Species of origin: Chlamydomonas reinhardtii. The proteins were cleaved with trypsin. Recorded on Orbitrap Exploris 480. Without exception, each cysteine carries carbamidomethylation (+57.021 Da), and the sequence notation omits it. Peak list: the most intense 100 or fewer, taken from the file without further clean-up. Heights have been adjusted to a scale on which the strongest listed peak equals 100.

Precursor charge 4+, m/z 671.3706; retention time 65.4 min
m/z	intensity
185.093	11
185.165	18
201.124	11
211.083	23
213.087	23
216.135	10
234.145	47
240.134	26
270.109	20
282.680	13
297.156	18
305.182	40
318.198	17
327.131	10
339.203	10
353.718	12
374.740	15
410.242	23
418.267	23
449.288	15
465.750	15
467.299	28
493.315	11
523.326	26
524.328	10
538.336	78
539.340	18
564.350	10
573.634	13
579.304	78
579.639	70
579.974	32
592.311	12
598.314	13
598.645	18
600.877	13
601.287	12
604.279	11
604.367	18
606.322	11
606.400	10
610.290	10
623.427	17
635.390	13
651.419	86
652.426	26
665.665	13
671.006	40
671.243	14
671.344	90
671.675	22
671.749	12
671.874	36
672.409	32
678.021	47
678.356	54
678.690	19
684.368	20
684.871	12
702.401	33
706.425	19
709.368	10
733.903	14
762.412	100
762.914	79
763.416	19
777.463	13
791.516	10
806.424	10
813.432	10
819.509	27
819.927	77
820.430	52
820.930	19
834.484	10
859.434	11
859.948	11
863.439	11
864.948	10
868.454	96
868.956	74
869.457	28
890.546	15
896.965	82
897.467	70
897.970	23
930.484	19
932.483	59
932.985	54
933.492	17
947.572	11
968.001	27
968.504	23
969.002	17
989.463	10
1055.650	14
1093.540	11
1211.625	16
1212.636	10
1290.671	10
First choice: D[Dehydrated]LKKALPAAGPDGVRPPSPNDSVIASK - low
What each peak is: 185.093 is internal PS, 201.124 is y4-NH3(2+), 213.087 is internal PD, 216.135 is y2-H2O, 234.145 is y2, 240.134 is internal PAA, 270.109 is internal GPD, 297.156 is internal PAAG, 305.182 is y3, 327.131 is internal PND, 339.203 is b3, 374.740 is b7(2+), 418.267 is y4, 449.288 is b4-H2O, 465.750 is y9(2+), 467.299 is b4, 538.336 is b5, 539.340 is b5+i, 579.304 is y17(3+), 579.639 is y17(3+)+i, 579.974 is y17(3+)+2i, 598.314 is y18(3+), 598.645 is y18(3+)+i, 604.367 is y6, 606.322 is y12(2+), 623.427 is a6, 651.419 is b6, 652.426 is b6+i, 678.021 is y21(3+), 678.356 is y21(3+)+i, 678.690 is y21(3+)+2i, 684.368 is y13(2+), 684.871 is y13(2+)+i, 733.903 is y14(2+), 762.412 is y15(2+), 762.914 is y15(2+)+i, 763.416 is y15(2+)+2i, 791.516 is a8, 819.509 is b8, 819.927 is y16(2+), 820.430 is y16(2+)+i, 820.930 is y16(2+)+2i, 859.948 is y17-NH3(2+), 868.454 is y17(2+), 868.956 is y17(2+)+i, 869.457 is y17(2+)+2i, 890.546 is b9, 896.965 is y18(2+), 897.467 is y18(2+)+i, 897.970 is y18(2+)+2i, 930.484 is y9, 932.483 is y19(2+), 932.985 is y19(2+)+i, 933.492 is y19(2+)+2i, 947.572 is b10, 968.001 is y20(2+), 968.504 is y20(2+)+i, 969.002 is y20(2+)+2i, 1211.625 is y12, 1212.636 is y12+i